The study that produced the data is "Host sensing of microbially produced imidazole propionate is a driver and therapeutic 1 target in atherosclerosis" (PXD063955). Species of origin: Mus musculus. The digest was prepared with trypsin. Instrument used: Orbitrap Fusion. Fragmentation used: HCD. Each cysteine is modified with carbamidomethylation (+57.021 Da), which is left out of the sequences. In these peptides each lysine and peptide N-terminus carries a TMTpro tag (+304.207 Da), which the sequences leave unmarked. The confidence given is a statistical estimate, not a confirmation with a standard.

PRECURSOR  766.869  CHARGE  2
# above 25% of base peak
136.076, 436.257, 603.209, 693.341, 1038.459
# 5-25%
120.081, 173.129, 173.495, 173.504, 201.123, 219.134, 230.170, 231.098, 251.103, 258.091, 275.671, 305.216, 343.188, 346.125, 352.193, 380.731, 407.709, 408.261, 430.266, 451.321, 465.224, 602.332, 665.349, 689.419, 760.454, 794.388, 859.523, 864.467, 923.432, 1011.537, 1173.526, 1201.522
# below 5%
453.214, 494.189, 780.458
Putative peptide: MPCTEDYLSL
ID confidence: 0.99
Other candidates: nothing close
Calculated monoisotopic mass: 1531.7223 Da
Matched intensity: 69%
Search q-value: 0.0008
Source protein: Albumin (ALB, P02769)
Location: 469-478
Organism: Bos taurus
Neutral mass: 1531.723 Da
Termini: one end was not made by the enzyme
Residues the ladder does not order: P2-C3, S9-L10
Peak assignments:
| m/z | ion |
|---|---|
| 219.134 | y2 |
| 436.257 | b1 |
| 693.341 | b3 |
| 794.388 | b4 |
| 923.432 | b5 |
| 1038.459 | b6 |
| 1201.522 | b7 |
| 201.123 | y2-H2O |
| 408.261 | a1 |
| 665.349 | a3 |
| 1173.526 | a7 |
| 231.098 | internal-TE |
| 258.091 | internal-PC |
| 346.125 | internal-TED |
| 603.209 | internal-PCTED |
| 136.076 | immonium Y |
| 305.216 | whole tag |